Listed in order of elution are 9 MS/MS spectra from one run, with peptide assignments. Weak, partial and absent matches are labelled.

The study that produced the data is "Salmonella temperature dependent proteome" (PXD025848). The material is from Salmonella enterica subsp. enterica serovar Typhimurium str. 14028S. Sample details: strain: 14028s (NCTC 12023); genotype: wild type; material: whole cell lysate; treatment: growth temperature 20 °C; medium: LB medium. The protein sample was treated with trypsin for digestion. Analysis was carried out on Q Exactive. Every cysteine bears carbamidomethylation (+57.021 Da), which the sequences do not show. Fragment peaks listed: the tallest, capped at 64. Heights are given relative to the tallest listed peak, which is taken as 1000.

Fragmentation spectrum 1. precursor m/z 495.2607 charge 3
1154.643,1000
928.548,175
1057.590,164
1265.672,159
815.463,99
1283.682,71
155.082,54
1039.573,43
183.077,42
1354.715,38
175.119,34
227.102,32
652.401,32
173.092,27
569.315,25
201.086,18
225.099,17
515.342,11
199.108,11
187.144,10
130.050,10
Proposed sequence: EAEPEIYHAIRR
Probability correct: 99%
PTMs: none
Intensity explained: 96%
Annotated peaks: {"a2": 173.092, "y1": 175.119, "b2-H2O": 183.077, "internal-EP-CO": 199.108, "b2": 201.086, "internal-EP": 227.102, "y4": 515.342, "y9-NH3^2": 569.315, "y5": 652.401, "y6": 815.463, "y7": 928.548, "y8-H2O": 1039.573, "y8": 1057.590, "y9": 1154.643, "y10-H2O": 1265.672, "y10": 1283.682, "y11": 1354.715}

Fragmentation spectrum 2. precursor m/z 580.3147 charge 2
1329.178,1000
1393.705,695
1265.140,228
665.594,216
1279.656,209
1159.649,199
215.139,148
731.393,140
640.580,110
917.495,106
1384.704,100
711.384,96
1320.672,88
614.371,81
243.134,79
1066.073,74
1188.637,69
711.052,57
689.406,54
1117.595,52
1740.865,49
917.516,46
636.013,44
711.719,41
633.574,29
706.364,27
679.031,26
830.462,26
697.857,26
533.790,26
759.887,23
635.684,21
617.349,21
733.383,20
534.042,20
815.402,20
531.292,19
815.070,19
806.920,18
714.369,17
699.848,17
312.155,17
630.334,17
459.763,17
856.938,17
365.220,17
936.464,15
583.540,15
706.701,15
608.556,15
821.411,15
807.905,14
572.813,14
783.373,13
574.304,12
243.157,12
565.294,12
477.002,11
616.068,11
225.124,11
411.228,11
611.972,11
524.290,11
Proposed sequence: ELSVNEEVIK
Probability correct: 90%
PTMs: none
Intensity explained: 12%
Annotated peaks: {"a2": 215.139, "b2-H2O": 225.124, "b2": 243.134, "b3-H2O": 312.155, "b4-H2O": 411.228, "y5": 617.349, "y6-NH3": 714.369, "y6": 731.393, "y7": 830.462, "y8": 917.495}

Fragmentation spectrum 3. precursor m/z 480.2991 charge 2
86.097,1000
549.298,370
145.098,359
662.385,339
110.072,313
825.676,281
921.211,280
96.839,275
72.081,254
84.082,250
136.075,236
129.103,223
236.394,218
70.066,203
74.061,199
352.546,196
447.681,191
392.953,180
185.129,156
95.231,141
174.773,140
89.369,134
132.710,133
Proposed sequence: IAILTVSSR
Probability correct: 90%
PTMs: none
Intensity explained: 38%
Annotated peaks: {"imm. V": 72.081, "imm. T": 74.061, "imm. L/I": 86.097, "b2": 185.129, "y5": 549.298, "y6": 662.385}

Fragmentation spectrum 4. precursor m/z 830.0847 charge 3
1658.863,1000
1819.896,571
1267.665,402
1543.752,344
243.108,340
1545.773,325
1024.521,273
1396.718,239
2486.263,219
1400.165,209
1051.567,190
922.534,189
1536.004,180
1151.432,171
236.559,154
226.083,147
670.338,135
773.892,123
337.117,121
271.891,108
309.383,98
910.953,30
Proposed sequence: NQQAGGIYLFESEETAQAYIKK
Probability correct: 90%
PTMs: none
Intensity explained: 44%
Annotated peaks: {"b2-NH3": 226.083, "b2": 243.108, "y8": 922.534, "y9": 1051.567, "y11": 1267.665, "y12": 1396.718, "y13": 1543.752, "y15": 1819.896}

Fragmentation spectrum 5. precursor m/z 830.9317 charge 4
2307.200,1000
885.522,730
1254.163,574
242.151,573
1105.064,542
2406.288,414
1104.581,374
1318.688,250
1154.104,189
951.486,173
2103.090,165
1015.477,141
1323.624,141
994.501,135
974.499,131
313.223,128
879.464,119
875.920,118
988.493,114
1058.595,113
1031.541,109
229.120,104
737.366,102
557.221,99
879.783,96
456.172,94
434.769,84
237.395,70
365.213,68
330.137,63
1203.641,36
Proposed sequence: GLAVESEGATVVFLDEFKNKEGDPMGVIIQK
Probability correct: 60%
Runners-up: another sequence or form (confidence 40%)
Annotated peaks: {"internal-VE": 229.120, "b3": 242.151, "y8": 885.522, "y17^2": 974.499, "y19^2": 1104.581, "y20^2": 1154.104, "y21^2": 1203.641, "y22^2": 1254.163, "b25-H2O^2": 1323.624, "y20": 2307.200, "y21": 2406.288}

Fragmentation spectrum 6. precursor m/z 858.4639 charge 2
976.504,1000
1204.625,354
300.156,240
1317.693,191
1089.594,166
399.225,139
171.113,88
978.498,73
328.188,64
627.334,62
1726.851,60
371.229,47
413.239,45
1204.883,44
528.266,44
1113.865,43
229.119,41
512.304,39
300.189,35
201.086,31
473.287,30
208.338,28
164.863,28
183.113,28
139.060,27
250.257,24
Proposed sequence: VAEVIDIPFCVAGGIR
Probability correct: 90%
PTMs: only the fixed ones
Intensity explained: 85%
Annotated peaks: {"b2": 171.113, "internal-AE": 201.086, "internal-EV": 229.119, "b3": 300.156, "internal-VID": 328.188, "a4": 371.229, "b4": 399.225, "internal-AEVI": 413.239, "y5": 473.287, "b5": 512.304, "b6": 627.334, "y9": 976.504, "y10": 1089.594, "y11": 1204.625, "y12": 1317.693}

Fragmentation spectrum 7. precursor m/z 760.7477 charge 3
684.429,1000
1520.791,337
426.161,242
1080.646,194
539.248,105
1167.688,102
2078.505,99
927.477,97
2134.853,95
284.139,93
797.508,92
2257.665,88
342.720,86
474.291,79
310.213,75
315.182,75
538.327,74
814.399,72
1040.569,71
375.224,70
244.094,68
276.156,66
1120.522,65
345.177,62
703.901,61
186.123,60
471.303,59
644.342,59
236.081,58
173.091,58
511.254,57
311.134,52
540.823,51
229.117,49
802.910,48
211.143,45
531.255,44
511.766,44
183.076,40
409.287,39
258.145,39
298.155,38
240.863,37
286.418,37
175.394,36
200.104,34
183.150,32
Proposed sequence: EAQDIIWKESPWIPLVVEK
Probability correct: 90%
PTMs: none
Intensity explained: 68%
Annotated peaks: {"a2": 173.091, "b2-H2O": 183.076, "internal-IP-CO": 183.150, "internal-AQ": 200.104, "internal-IP": 211.143, "internal-DI": 229.117, "internal-QD": 244.094, "y2-H2O": 258.145, "y2": 276.156, "internal-PW": 284.139, "internal-PLV": 310.213, "b3-H2O": 311.134, "internal-WK": 315.182, "y6^2": 342.720, "internal-KES": 345.177, "y3": 375.224, "b4-H2O": 426.161, "y4": 474.291, "internal-WKES": 531.255, "internal-PLVVE": 538.327, "b5-H2O": 539.248, "y9^2": 540.823, "y6": 684.429, "y12-H2O^2": 703.901, "y7": 797.508, "y17^2": 1040.569, "y9": 1080.646, "y10": 1167.688}

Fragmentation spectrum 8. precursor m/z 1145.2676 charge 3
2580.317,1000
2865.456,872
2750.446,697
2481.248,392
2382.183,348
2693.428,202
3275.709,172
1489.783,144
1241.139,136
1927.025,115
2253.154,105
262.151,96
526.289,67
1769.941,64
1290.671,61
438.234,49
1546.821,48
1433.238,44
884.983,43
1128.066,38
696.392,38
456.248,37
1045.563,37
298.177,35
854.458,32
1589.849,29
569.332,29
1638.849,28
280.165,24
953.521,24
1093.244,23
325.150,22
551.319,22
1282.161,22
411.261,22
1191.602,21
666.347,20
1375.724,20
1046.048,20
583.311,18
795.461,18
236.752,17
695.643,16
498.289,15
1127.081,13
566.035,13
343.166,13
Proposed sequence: ASPSLLDGIVVEYYGTPTPLRQLASVTVEDSR
Probability correct: 90%
PTMs: none
Intensity explained: 94%
Annotated peaks: {"y2": 262.151, "internal-PSL-H2O": 280.165, "internal-PSL": 298.177, "b4-H2O": 325.150, "b4": 343.166, "internal-PSLL": 411.261, "b5-H2O": 438.234, "b5": 456.248, "internal-PSLLD": 526.289, "b6-H2O": 551.319, "b6": 569.332, "internal-PSLLDG": 583.311, "b7-H2O": 666.347, "b9": 854.458, "y16^2": 884.983, "b10": 953.521, "y19^2": 1045.563, "y20^2": 1127.081, "y21^2": 1191.602, "y22^2": 1241.139, "y23-NH3^2": 1282.161, "y23^2": 1290.671, "y25^2": 1375.724, "y26^2": 1433.238, "y27^2": 1489.783, "y29^2": 1589.849, "y18": 1927.025, "y20": 2253.154, "y21": 2382.183, "y22": 2481.248, "y23": 2580.317, "y24": 2693.428, "y25": 2750.446, "y26": 2865.456, "y30": 3275.709}

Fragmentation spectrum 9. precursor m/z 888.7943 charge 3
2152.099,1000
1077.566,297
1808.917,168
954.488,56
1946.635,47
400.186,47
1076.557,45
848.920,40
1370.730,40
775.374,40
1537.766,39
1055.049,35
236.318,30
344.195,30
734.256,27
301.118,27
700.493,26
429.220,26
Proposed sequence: VANDLPFVLFGGMNVLESRDLAMR
Probability correct: 60%
Runners-up: another sequence or form (confidence 40%)
Annotated peaks: {"internal-PFV": 344.195, "b4": 400.186, "y17^2": 954.488, "y19^2": 1076.557, "y16": 1808.917, "y19": 2152.099}